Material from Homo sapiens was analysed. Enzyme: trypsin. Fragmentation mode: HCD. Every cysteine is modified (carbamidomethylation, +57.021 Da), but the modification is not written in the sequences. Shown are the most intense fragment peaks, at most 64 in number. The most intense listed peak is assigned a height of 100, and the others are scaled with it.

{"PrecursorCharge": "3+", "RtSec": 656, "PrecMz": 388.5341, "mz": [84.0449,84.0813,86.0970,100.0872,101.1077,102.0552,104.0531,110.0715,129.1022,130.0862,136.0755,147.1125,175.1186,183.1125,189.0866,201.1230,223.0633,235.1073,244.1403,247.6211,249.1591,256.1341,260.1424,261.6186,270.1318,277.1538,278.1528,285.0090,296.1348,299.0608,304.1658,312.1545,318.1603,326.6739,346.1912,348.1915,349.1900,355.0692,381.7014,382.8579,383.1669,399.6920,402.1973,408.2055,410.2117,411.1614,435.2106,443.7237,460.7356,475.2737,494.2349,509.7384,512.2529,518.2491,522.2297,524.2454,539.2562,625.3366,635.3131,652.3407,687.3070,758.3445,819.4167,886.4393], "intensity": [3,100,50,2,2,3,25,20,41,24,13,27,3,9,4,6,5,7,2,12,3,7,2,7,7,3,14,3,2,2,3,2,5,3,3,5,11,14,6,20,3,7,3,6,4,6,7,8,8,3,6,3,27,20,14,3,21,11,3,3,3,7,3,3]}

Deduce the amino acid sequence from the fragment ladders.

The precursor, m/z 388.5341 with charge state 3+, has neutral mass 1162.580 Da.

We read the y series from the C-terminus, starting from water plus a proton (19.018):
y1 147.1125: +128.0947 = K
y2 278.1528: +131.0403 = M
y3 349.1900: +71.0372 = A
y4 512.2529: +163.0629 = Y
y5 625.3366: +113.0837 = L/I
y7 819.4167: +194.0801 = maybe G + H; order not shown
From the last y ion to the whole peptide (MH+): 344.17 = a gap that this step does not resolve

b ions read from the N-terminal end; the starting point is a proton (1.007):
b? 402.1973: +401.1900 = a gap that this step does not resolve
b? 539.2562: +137.0589 = H
b? 652.3407: +113.0845 = L/I
b? 886.4393: +234.0986 = maybe A + Y, or F + S, or H + P; order not shown
Last b ion to MH+ minus water: 259.14 = maybe K + M; order not shown

Joining the ladders at b 402.1973 and y 819.4167: 57.02 = G

So far the sequence reads [344.17]GHLYAMK, with masses in place of the unread parts. L = Leu or Ile.

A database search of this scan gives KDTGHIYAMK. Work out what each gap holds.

344.17 = KDT (calculated 344.170)
The whole peptide comes to 1162.580 Da, against 1162.580 measured.

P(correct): 99%
Fragment matches: 84.0813 immonium K-NH3, 86.0970 immonium L/I, 129.1022 y1-H2O, 512.2529 y4, 147.1125 y1, 104.0531 immonium M, 130.0862 y1-NH3, 539.2562 b5, 382.8579 precursor-NH3+++, 518.2491 y9++, 110.0715 immonium H, 278.1528 y2, 522.2297 b5-NH3, 136.0755 immonium Y, 625.3366 y5, 349.1900 y3, 460.7356 y8++, 443.7237 b8++, 235.1073 internal YA, 261.6186 b5-NH3++, 435.2106 b8-NH3++, 399.6920 b7-NH3++, 270.1318 b5++, 381.7014 y6++, 408.2055 b7++, 411.1614 internal DTGH, 348.1915 internal IYA, 318.1603 b6-NH3++, 410.2117 y7++, 819.4167 y7, 652.3407 b6, 886.4393 b8, 326.6739 b6++, 509.7384 y9-NH3++, 249.1591 internal IY-CO, 277.1538 internal IY, 402.1973 b4, 635.3131 b6-NH3, 101.1077 a1, 260.1424 y2-H2O, 296.1348 internal TGH